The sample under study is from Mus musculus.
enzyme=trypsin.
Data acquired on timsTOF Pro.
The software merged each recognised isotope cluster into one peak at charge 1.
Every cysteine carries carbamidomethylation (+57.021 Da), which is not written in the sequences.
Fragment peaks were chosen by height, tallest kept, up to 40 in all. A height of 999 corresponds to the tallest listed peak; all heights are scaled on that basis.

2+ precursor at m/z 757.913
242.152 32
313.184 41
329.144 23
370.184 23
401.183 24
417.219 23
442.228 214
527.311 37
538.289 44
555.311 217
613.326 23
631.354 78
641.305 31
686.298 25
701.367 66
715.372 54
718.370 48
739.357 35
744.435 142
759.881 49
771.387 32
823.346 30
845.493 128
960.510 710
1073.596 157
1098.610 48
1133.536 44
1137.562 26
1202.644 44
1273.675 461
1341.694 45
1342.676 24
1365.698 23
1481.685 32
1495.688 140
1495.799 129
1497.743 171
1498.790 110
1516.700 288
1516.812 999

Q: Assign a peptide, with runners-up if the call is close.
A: LQAEIDTLK[hydroxyisobutyryl]NQR [0.90]

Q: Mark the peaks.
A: {"y3": 417.219, "y4": 631.354, "y5": 744.435, "y6": 845.493, "y7": 960.510, "y8": 1073.596, "y9": 1202.644, "y10": 1273.675, "y11^2": 701.367, "b2": 242.152, "b3": 313.184, "b4": 442.228, "b5": 555.311, "b7": 771.387, "b9": 1098.610, "b5-NH3": 538.289, "int QAE": 329.144}

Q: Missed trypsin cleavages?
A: There are none.

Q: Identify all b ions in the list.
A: b2, b3, b4, b5, b7 and b9.